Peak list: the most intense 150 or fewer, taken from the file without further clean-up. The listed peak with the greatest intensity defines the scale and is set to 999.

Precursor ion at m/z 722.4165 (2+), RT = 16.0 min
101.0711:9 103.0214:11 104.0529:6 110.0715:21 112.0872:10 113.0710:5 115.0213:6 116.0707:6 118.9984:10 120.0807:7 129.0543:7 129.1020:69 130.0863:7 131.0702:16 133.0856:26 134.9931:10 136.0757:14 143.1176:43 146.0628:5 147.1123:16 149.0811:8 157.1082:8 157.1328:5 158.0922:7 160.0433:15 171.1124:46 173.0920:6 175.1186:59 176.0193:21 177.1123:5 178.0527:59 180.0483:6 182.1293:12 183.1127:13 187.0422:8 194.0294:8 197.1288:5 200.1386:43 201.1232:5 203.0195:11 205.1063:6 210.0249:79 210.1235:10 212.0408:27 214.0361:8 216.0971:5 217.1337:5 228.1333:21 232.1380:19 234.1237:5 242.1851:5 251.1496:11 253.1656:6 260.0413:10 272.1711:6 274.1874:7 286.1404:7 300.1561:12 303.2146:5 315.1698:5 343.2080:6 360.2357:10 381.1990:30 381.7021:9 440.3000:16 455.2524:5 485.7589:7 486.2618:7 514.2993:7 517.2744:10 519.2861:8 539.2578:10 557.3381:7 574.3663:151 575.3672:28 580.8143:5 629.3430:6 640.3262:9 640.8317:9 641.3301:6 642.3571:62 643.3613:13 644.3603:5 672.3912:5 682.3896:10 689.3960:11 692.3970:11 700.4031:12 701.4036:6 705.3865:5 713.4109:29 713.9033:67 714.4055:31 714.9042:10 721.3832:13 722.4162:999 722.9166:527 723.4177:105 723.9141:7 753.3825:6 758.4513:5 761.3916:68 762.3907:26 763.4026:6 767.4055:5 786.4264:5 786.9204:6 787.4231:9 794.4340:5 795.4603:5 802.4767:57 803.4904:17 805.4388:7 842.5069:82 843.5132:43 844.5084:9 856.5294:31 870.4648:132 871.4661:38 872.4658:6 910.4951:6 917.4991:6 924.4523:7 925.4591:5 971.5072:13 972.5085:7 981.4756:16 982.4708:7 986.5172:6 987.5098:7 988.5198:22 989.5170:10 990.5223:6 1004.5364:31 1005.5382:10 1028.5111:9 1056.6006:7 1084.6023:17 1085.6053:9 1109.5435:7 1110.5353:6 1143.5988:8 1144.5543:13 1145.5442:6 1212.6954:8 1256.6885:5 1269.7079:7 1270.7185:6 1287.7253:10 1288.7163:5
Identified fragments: [(175.1186, "y1"), (232.1380, "y2"), (360.2357, "y3"), (574.3663, "y5"), (689.3960, "y6"), (802.4767, "y7"), (917.4991, "y8"), (1004.5364, "y9"), (580.8143, "y10 2+"), (171.1124, "b2"), (440.3000, "b4"), (642.3571, "b6"), (870.4648, "b8"), (971.5072, "b9"), (486.2618, "b9 2+"), (1084.6023, "b10"), (1212.6954, "b11"), (1269.7079, "b12"), (157.1082, "y1-H2O"), (158.0922, "y1-NH3"), (343.2080, "y3-NH3"), (557.3381, "y5-NH3"), (986.5172, "y9-H2O"), (987.5098, "y9-NH3"), (1143.5988, "y10-NH3"), (1256.6885, "y11-NH3"), (143.1176, "a2"), (1056.6006, "a10"), (713.4109, "precursor-H2O 2+"), (713.9033, "precursor-NH3 2+"), (722.4162, "precursor 2+"), (242.1851, "internal-LK"), (112.0872, "Imm-R-NH3"), (575.3672, "y5 M+1"), (643.3613, "b6 M+1"), (644.3603, "b6 M+2"), (714.4055, "precursor-NH3 2+ M+1"), (714.9042, "precursor-NH3 2+ M+2"), (722.9166, "precursor 2+ M+1"), (723.4177, "precursor 2+ M+2"), (723.9141, "precursor 2+ M+3"), (871.4661, "b8 M+1"), (872.4658, "b8 M+2"), (972.5085, "b9 M+1"), (1005.5382, "y9 M+1"), (1085.6053, "b10 M+1"), (1270.7185, "b12 M+1")]
ID: VALRSDLDTLKGR - very strong
Modifications: none
Molecular formula: C61H110N20O20
Monoisotopic mass: 1442.8205 Da
Precursor mass error: -1.4 ppm
Intensity explained: 66%
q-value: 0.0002
Taxon: Mus musculus
Observed mass: 1442.818 Da
Order not shown by the fragments: V1-A2

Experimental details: Source organism: Mus musculus. Sample conditions: strain: C57BL/6; material: testis lysate; treatment: anti-TSSK2 immunoprecipitation; extract: co-immunoprecipitation on Protein G beads. Proteolysis was carried out with trypsin. Tandem mass spectra were obtained on Q Exactive HF by means of HCD fragmentation.